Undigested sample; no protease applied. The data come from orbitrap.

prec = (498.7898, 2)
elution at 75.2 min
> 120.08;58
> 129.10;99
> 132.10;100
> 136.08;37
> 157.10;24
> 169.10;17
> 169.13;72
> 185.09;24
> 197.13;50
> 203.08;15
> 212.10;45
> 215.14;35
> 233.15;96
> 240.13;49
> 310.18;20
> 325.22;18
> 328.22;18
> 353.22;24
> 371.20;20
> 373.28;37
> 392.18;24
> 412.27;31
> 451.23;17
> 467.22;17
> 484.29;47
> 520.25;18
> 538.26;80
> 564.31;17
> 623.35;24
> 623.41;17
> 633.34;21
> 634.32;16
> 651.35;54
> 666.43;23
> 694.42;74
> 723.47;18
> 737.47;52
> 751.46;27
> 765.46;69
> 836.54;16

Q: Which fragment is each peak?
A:
y1: 132.10
y2: 233.15
b2: 185.09
b5: 467.22
b6: 538.26
b7: 651.35
y2-H2O: 215.14
y3-H2O: 328.22
b6-H2O: 520.25
b7-H2O: 633.34
b7-NH3: 634.32
a2: 157.10
a7: 623.35
internal PAA: 240.13
internal PAAL: 353.22
internal PNPAA: 451.23
internal PNPAAL: 564.31

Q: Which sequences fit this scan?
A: SPNPAALLTL
Match probability: 0.99
Next best: n/a

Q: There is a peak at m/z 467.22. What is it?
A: The identity of the m/z 467.22 peak is b5: the first 5 residues (SPNPA), charge 1+.

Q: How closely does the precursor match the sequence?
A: Against the calculated m/z of 498.7898, the error is -0.1 ppm.

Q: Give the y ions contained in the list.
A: y1 and y2.

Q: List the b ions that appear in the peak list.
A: b2, b5, b6 and b7.